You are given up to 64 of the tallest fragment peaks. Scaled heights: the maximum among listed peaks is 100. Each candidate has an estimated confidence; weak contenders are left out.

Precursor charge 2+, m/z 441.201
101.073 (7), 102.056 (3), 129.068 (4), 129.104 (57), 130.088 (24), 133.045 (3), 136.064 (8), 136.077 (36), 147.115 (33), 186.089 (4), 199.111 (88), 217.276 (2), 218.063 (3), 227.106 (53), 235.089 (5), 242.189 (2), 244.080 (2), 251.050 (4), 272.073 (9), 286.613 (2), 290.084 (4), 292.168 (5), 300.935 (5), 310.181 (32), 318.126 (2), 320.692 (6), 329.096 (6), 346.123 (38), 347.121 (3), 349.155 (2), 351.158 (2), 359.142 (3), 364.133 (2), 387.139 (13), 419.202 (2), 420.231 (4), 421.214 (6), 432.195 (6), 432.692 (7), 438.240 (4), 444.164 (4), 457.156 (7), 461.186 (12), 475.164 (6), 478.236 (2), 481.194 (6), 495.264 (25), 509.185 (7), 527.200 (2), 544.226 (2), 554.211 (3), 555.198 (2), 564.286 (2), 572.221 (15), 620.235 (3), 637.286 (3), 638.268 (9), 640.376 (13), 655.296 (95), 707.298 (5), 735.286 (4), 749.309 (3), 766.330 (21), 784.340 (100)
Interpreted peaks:
- y_1, 147.115
- y_2, 310.181
- y_3, 438.240
- y_4, 495.264
- y_5, 655.296
- y_6, 784.340
- b_2, 227.106
- b_3, 387.139
- b_4, 444.164
- b_5, 572.221
- b_6, 735.286
- y_1-H2O, 129.104
- y_1-NH3, 130.088
- y_2-H2O, 292.168
- y_3-H2O, 420.231
- y_3-NH3, 421.214
- y_4-NH3, 478.236
- y_5-NH3, 638.268
- y_6-H2O, 766.330
- b_5-H2O, 554.211
- b_5-NH3, 555.198
- a_2, 199.111
- a_3, 359.142
- a_5, 544.226
- precursor-H2O++, 432.195
- precursor-NH3++, 432.692
- internal GQ, 186.089
- internal C[Carbamidomethyl]G, 218.063
- internal EC[Carbamidomethyl]-H2O, 272.073
- internal EC[Carbamidomethyl], 290.084
- internal C[Carbamidomethyl]GQ, 346.123
- internal GQY, 349.155
- internal EC[Carbamidomethyl]GQ, 475.164
- internal C[Carbamidomethyl]GQY, 509.185
- immonium Q, 101.073
- immonium E, 102.056
- immonium C(cam), 133.045
- immonium Y, 136.077
Suggested sequence: PEC[Carbamidomethyl]GQYK - 0.99
PTMs: carbamidomethylation on C3 | Calculated mass: 880.3749 Da | Intensity explained: 87% | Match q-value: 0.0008 | From protein: Large ribosomal subunit protein bL32 (rpmF, A0A1D2KPS4) | Taxon: Brochothrix thermosphacta | Precursor neutral mass: 880.387 Da

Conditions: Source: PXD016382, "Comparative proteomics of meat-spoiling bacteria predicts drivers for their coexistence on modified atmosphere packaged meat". Recorded for this sample: material: bacterial cells; medium: meat simulation medium; time: exponential growth phase. Proteins were cut into peptides with trypsin. Instrument: Q Exactive HF-X (fragmentation by HCD).